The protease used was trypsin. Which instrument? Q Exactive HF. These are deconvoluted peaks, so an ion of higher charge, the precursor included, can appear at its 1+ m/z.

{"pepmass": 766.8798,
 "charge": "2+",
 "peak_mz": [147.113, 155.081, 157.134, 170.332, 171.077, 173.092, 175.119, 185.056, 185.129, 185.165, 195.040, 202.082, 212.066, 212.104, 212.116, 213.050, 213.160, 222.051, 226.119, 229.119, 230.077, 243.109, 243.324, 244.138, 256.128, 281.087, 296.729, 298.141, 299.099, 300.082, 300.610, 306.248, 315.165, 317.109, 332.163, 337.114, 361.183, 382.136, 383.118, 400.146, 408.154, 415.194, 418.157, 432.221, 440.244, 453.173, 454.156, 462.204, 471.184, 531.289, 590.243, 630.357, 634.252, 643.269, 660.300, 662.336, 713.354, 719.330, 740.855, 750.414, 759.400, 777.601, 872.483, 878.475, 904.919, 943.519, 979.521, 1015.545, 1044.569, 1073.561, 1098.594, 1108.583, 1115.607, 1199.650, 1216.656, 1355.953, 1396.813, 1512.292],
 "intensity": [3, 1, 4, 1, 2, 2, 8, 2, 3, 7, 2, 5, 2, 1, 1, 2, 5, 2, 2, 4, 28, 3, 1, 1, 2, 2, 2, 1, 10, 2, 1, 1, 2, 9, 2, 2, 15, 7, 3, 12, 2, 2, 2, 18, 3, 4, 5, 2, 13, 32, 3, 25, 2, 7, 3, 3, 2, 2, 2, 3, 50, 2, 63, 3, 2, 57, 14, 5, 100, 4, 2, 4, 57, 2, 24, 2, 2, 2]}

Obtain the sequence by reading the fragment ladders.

With m/z 766.8798 and charge 2+, the precursor has a neutral mass of 1531.745 Da.

Starting from water plus a proton (19.018), the y series reads from the C-terminus:
y1 175.119: +156.101 = R
y? 361.183: +186.064 = a gap that may be W, or A + D, or E + G (this step gives no order)
y? 432.221: +71.038 = A
y? 531.289: +99.068 = V
y? 630.357: +99.068 = V
y? 759.400: +129.043 = E
y? 872.483: +113.083 = L/I
y? 943.519: +71.036 = A
y? 1044.569: +101.050 = T
y? 1115.607: +71.038 = A
y? 1216.656: +101.049 = T
Delta mass, final y ion to intact peptide (MH+): 316.10 = unidentified residues

For the b series, read from the N-terminus and start from a proton (1.007):
b2 230.077: +229.070 = a gap that may be D + N (this step gives no order)
b3 317.109: +87.032 = S
b4 418.157: +101.048 = T
b6 590.243: +172.086 = a gap that may be A + T (this step gives no order)

Together the steps give {229.070}STATALEVVA{186.064}R, with each open stretch written as its mass. L is written for L/I.

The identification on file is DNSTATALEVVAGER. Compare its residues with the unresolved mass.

DN weighs 229.070, for the gap of 229.070.
GE weighs 186.064, for the gap of 186.064.
The whole peptide comes to 1531.748 Da, against 1531.745 measured.

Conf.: 99%
Ions assigned: y1 +R (175.12) | y3 +GE (361.18) | y4 +A (432.22) | y5 +V (531.29) | y6 +V (630.36) | y7 +E (759.40) | y8 +L (872.48) | y9 +A (943.52) | y10 +T (1044.57) | y11 +A (1115.61) | y12 +T (1216.66) | b2 +DN (230.08) | b3 +S (317.11) | b4 +T (418.16) | b6 +AT (590.24) | y4-NH3 (415.19) | b2-H2O (212.07) | b2-NH3 (213.05) | b3-H2O (299.10) | b3-NH3 (300.08) | b4-H2O (400.15) | b5-H2O (471.18) | b7-H2O (643.27) | a2 (202.08) | int(TA-H2O) (155.08) | int(AL-CO) (157.13) | int(TA) (173.09) | int(AL) (185.13) | int(EV) (229.12)